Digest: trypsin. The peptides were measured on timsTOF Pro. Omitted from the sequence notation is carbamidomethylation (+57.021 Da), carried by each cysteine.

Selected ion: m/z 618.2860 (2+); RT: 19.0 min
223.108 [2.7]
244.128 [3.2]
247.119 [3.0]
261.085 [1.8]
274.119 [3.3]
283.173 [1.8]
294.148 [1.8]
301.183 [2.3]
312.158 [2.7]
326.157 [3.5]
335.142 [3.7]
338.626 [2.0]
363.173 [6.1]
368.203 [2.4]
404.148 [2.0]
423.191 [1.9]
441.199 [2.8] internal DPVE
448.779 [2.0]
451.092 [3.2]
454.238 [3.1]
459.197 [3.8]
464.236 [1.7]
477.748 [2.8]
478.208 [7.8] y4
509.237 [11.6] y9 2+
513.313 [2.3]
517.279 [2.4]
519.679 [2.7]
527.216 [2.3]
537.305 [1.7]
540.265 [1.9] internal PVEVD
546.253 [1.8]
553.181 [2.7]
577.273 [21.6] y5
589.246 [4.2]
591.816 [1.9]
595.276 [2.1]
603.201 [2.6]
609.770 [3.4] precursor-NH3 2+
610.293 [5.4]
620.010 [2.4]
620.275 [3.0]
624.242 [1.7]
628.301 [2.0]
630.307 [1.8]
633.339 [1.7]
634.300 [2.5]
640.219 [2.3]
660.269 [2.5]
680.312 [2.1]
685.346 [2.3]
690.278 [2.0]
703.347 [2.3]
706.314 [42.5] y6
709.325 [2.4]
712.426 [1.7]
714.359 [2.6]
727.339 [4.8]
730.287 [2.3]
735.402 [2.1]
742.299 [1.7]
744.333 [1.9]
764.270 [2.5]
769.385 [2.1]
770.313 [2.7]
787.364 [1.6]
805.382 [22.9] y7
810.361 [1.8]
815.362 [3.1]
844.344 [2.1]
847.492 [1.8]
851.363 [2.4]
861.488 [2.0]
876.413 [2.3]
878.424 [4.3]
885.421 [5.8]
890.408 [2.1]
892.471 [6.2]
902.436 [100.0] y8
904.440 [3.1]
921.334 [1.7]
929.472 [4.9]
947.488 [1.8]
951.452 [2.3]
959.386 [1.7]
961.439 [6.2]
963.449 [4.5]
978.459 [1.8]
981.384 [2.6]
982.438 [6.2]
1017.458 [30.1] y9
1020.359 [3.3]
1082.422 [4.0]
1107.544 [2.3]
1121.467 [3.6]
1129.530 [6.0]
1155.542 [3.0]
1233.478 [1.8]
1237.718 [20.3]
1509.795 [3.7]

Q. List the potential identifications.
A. AFDPVEVDMGR (prob. 99%)

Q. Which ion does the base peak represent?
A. Peak at m/z 902.436, assigned y8: the last 8 residues (PVEVDMGR), charge 1+.